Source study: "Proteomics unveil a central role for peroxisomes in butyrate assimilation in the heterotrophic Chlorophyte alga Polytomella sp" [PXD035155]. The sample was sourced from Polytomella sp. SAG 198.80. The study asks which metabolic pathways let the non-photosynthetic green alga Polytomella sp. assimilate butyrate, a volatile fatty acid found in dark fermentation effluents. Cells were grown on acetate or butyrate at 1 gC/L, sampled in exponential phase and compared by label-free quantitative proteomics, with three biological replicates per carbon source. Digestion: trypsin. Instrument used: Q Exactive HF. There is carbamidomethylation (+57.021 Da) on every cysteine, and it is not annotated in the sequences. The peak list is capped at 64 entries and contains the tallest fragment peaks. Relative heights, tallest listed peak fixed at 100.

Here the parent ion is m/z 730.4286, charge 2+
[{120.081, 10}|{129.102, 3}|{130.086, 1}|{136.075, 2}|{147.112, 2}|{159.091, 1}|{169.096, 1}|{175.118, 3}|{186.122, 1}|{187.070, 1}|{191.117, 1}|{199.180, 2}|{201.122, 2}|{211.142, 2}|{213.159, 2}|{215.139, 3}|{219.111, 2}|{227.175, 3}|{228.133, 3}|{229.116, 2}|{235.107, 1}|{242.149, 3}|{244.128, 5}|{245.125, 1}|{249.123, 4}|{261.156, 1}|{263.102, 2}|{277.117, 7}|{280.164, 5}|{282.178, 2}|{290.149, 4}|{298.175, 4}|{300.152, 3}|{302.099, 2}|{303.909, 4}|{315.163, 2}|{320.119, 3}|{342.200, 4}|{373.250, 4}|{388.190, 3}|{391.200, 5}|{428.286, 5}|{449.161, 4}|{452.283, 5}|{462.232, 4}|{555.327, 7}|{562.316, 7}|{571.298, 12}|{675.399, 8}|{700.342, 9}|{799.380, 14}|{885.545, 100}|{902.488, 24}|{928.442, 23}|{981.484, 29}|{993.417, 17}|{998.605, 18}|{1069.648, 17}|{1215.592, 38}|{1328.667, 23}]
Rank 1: TAAFALPIIQSLSK [99%]
Calculated mass: 1458.8446 Da | Bonds covered: 7 of 13 | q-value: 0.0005 | Observed mass: 1458.843 Da | Residues whose order the peaks leave open: T1-A3, P7-I8, Q10-S13
Fragment matches: 120.081 [immonium F], 129.102 [y1-H2O], 130.086 [y1-NH3], 147.112 [y1], 244.128 [b3], 282.178 [internal-ALP], 290.149 [internal-AAF], 391.200 [b4], 452.283 [internal-PIIQ], 462.232 [b5], 562.316 [y5], 675.399 [y6], 885.545 [y8], 1069.648 [y10]